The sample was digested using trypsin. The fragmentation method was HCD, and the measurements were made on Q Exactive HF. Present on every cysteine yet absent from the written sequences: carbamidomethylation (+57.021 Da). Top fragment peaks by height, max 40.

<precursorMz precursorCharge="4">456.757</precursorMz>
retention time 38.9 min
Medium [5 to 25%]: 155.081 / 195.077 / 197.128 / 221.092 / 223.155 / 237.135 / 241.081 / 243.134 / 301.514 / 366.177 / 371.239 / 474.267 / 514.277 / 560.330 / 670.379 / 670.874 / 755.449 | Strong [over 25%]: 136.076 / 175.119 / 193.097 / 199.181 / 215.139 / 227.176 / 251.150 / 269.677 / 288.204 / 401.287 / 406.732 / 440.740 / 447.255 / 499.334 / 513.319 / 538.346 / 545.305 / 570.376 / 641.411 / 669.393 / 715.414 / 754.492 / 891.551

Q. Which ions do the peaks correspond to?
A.
136.076 immonium Y
199.181 a2
227.176 b2
366.177 int(EVH)
447.255 y12^3
499.334 y4
560.330 y10^2
570.376 y5
641.411 y6
670.379 y12^2
754.492 y7
891.551 y8

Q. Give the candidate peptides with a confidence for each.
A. LLEEGYEVHIAAPVRK (prob. 99%)

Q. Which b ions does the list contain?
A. b2.

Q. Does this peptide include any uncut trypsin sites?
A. After R15; 1 in total.